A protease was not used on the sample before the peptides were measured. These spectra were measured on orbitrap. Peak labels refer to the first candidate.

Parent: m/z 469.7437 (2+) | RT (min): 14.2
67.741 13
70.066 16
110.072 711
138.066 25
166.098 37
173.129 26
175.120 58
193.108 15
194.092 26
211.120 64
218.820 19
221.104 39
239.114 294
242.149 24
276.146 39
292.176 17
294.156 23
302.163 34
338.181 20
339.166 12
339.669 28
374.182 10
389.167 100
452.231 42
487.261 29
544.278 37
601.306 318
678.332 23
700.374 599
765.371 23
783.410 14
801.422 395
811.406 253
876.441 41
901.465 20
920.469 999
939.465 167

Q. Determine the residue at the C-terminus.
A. Arginine, R.

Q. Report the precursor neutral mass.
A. 937.473 Da, the result of (m/z minus 1.00728) times 2.

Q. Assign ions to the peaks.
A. 70.066 is imm P; 110.072 is imm H; 175.120 is y1; 211.120 is a2; 221.104 is b2-H2O; 239.114 is b2; 338.181 is b3; 452.231 is b5; 487.261 is y5; 544.278 is y6; 601.306 is y7; 700.374 is y8; 783.410 is y9-H2O; 801.422 is y9

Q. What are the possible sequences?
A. {"HTVGGPGSAR": "99%"}